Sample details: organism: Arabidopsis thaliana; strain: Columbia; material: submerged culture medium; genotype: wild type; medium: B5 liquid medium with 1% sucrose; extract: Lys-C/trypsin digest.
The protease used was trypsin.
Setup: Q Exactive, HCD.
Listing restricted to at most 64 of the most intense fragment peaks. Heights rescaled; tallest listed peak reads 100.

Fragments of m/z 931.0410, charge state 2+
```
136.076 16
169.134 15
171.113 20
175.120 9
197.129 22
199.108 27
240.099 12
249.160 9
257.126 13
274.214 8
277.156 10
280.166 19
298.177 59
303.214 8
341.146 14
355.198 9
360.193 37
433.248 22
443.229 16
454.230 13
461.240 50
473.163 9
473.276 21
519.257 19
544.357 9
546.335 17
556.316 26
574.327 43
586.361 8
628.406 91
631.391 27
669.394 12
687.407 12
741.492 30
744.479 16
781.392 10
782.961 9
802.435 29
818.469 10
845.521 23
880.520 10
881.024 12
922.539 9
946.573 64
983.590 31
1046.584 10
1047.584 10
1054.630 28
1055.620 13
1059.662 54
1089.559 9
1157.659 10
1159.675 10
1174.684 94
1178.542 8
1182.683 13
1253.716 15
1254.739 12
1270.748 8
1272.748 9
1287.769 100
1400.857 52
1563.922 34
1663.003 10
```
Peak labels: 303.214 = y2; 544.357 = y4; 631.391 = y5; 744.479 = y6; 845.521 = y7; 946.573 = y8; 1059.662 = y9; 1174.684 = y10; 1287.769 = y11; 1400.857 = y12; 1563.922 = y13; 1663.003 = y14; 880.520 = y15(2+); 199.108 = b2; 298.177 = b3; 461.240 = b4; 574.327 = b5; 687.407 = b6; 802.435 = b7; 1157.659 = y10-NH3; 1270.748 = y11-NH3; 280.166 = b3-H2O; 443.229 = b4-H2O; 556.316 = b5-H2O; 669.394 = b6-H2O; 171.113 = a2; 433.248 = a4; 546.335 = a5; 922.539 = prec-NH3(2+); 169.134 = PV-CO internal; 197.129 = PV internal; 249.160 = YL-CO internal; 277.156 = YL internal; 360.193 = PVY internal; 473.276 = PVYL internal; 586.361 = PVYLL internal; 136.076 = immonium Y; 881.024 = y15(2+) isotope
Match: TPVYLLDITTLSQLRK (99%)
PTMs: none | Formula: C85H145N21O25 | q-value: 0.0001 | Order taken from the database: Q13-L14, R15-K16